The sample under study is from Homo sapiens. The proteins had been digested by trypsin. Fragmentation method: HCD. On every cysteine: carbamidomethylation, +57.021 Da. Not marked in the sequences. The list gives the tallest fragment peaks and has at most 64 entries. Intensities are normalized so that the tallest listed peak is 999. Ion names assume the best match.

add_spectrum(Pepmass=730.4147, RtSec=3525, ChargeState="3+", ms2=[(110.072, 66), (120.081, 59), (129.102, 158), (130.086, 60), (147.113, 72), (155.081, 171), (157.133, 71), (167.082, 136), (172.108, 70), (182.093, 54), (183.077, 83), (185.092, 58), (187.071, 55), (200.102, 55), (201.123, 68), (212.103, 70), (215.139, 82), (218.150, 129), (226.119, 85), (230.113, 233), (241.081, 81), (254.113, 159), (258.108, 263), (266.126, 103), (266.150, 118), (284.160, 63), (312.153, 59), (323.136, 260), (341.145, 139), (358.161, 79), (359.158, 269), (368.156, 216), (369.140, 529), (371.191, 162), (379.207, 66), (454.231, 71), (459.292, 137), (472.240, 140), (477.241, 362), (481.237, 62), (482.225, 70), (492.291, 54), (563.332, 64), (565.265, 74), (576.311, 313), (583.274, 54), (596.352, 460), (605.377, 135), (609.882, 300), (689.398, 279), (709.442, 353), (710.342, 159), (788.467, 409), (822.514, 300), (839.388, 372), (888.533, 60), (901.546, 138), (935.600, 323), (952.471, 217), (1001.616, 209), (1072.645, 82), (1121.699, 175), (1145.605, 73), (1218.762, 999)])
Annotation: {"147.11": "y(1)+", "218.15": "y(2)+", "459.29": "y(4)+", "596.35": "y(5)+", "709.44": "y(6)+", "822.51": "y(7)+", "935.60": "y(8)+", "1121.70": "y(10)+", "1218.76": "y(11)+", "609.88": "y(11)++", "200.10": "b(2)+", "129.10": "y(1)-H2O+", "130.09": "y(1)-NH3+", "201.12": "y(2)-NH3+", "182.09": "b(2)-H2O+", "183.08": "b(2)-NH3+", "254.11": "b(3)-NH3+", "368.16": "b(4)-H2O+", "369.14": "b(4)-NH3+", "481.24": "b(5)-H2O+", "482.23": "b(5)-NH3+", "583.27": "b(6)-NH3+", "710.34": "b(7)-H2O+", "839.39": "b(8)-H2O+", "952.47": "b(9)-H2O+", "172.11": "a(2)+", "167.08": "int(PS-H2O)", "185.09": "int(PS)", "187.07": "int(AD)", "212.10": "int(TQ-H2O)", "215.14": "int(LT)", "230.11": "int(TQ)", "258.11": "int(QE)", "266.13": "int(HQ)", "266.15": "int(PSV-H2O)", "284.16": "int(PSV)", "341.15": "int(TQE-H2O)", "359.16": "int(TQE)", "371.19": "int(QEL)", "379.21": "int(LHQ)", "472.24": "int(LTQE)", "492.29": "int(LLHQ)", "110.07": "imm(H)"}
Rank 1: QAADLTQELPSVLLLHQLAK isolated at M+1 (prob. 0.90)
Molecular formula: C98H166N26O30 | Monoisotopic mass: 2187.2263 Da | Matched intensity: 71% | Bond coverage: 10 of 19 | Organism: Homo sapiens | Neutral mass: 2188.222 Da (M+1 peak)